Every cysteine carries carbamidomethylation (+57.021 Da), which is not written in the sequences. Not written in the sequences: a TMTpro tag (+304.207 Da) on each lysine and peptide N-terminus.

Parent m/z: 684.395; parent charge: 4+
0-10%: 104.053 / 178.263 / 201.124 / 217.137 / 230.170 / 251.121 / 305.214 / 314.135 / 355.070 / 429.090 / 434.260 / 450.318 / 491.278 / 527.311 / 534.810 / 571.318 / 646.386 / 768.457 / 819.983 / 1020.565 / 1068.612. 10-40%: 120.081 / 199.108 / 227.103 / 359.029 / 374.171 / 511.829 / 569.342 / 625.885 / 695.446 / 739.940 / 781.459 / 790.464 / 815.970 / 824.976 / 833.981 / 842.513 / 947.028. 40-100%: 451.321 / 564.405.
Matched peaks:
451.321,y1 +K
564.405,y2 +I
695.446,y3 +M
842.513,y4 +F
1068.612,y6 +PE
534.810,y6++
434.260,b1 +E
491.278,b2 +G
511.829,b4++ +VK
569.342,b5++ +D
625.885,b6++ +I
739.940,b8++ +DI
790.464,b9++ +T
833.981,b10++ +S
947.028,b12++ +PE
1020.565,b13++ +F
781.459,b9-H2O++
824.976,b10-H2O++
199.108,internal PE-CO
227.103,internal PE
314.135,internal SPE
374.171,internal PEF
104.053,immonium M
120.081,immonium F
305.214,intact tag
Best hit: EGVKDIDITSPEFMIK
Match confidence: secure
Modifications: only the fixed ones; Molecular formula: C105[13C]21H207N21[15N]6O36S; Theoretical neutral mass: 2733.5444 Da; Explained intensity: 84%; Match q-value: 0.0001; Organism: Mus musculus; Neutral mass: 2733.551 Da; Order taken from the database: V3-K4, D7-I8, P11-E12

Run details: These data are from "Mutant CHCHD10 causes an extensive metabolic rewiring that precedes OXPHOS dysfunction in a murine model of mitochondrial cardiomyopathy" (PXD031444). The sample was taken from Mus musculus. Sample details: material: heart. The proteins were cleaved with trypsin. Acquisition: HCD on Orbitrap Fusion Lumos.